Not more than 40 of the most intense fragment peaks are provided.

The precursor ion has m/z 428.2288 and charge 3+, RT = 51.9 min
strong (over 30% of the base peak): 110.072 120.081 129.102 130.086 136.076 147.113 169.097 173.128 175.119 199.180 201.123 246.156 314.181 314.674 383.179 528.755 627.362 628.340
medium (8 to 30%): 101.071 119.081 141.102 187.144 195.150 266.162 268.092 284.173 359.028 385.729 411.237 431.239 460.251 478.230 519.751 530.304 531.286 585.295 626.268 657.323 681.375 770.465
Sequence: ILTC(+57.02)NHIFHK [near certain, 99%]
PTMs: carbamidomethylation on C4; Formula: C58H91N17O14S; Precursor error: -0.5 ppm; Explained intensity: 39%; Bonds covered: 7 of 9; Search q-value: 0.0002; Protein: E3 ubiquitin-protein ligase RNF128 (Rnf128, Q9D304); Protein's organism: Mus musculus; Precursor neutral mass: 1281.665 Da; Order not fixed by the main ion series: C4-N5, H6-I7
Labelled peaks: 110.072: immonium H | 120.081: immonium F | 129.102: y1-H2O | 130.086: y1-NH3 | 147.113: y1 | 199.180: a2 | 266.162: y2-H2O | 284.173: y2 | 431.239: y3 | 478.230: y7(2+) | 519.751: y8-H2O(2+) | 528.755: y8(2+) | 585.295: y9(2+) | 681.375: y5

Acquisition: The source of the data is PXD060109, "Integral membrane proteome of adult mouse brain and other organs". The analysed material came from Mus musculus. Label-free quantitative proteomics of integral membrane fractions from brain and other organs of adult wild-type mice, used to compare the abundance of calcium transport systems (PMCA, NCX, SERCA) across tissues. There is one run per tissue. Recorded for this sample: genotype: wild type; material: intestine; extract: integral membrane fraction (carbonate-extracted); time: adult. The digestion used trypsin.